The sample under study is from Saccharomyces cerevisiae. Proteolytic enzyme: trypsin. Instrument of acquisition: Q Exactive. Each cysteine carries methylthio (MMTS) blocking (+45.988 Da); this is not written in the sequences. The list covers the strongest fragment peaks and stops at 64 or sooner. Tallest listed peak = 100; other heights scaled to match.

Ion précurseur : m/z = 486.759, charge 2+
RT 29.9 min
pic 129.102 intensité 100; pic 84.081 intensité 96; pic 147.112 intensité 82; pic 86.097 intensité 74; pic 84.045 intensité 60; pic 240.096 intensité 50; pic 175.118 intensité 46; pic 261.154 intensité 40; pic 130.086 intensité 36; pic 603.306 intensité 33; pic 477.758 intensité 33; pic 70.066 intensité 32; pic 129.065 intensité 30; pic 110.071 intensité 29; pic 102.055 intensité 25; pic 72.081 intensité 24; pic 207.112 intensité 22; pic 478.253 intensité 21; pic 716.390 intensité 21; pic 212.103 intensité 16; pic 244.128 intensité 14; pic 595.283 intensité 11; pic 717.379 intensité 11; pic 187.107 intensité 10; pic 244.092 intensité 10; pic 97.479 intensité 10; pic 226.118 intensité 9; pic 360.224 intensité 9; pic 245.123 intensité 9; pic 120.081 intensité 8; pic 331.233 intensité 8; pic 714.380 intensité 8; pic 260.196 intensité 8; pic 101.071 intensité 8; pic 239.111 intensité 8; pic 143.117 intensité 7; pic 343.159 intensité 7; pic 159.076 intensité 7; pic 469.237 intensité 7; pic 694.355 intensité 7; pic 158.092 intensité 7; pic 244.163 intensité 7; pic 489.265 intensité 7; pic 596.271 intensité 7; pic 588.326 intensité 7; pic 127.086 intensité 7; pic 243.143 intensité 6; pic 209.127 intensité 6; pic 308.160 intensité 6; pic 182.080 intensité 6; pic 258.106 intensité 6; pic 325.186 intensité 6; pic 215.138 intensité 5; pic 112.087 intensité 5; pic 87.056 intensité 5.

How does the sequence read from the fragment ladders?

A neutral mass of 971.503 Da follows from the precursor at m/z 486.759 with charge 2+.

y ladder as read from the C-terminus, with water plus a proton (19.018) as the base:
y1 147.112: +128.094 = K
y2 261.154: +114.042 = N
y3 360.224: +99.070 = V
y4 489.265: +129.041 = E
y5 603.306: +114.041 = N
y6 716.390: +113.084 = L/I
Spacing between the final y ion and MH+: 256.12 = a gap consistent with Q + Q

Combined: <256.12>LNEVNK. These steps give only the mass of each gap. Any L could be I.

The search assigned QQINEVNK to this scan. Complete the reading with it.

256.12 = QQ (calculated 256.117)
The peptide's calculated mass is 971.504 Da.

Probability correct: 99%
Peak identities:
- y1-H2O+, 129.102
- immonium K-NH3, 84.081
- y1+, 147.112
- immonium L/I, 86.097
- immonium E-H2O, 84.045
- b2-NH3+, 240.096
- y2+, 261.154
- y1-NH3+, 130.086
- y5+, 603.306
- immonium E, 102.055
- immonium V, 72.081
- y6+, 716.390
- y2-NH3+, 244.128
- b5-H2O+, 595.283
- int NE, 244.092
- y3+, 360.224
- a1+, 101.071
- b2-H2O+, 239.111
- int NEV, 343.159
- b6-H2O+, 694.355
- y4+, 489.265
- b5-NH3+, 596.271
- y2-H2O+, 243.143
- immonium N, 87.056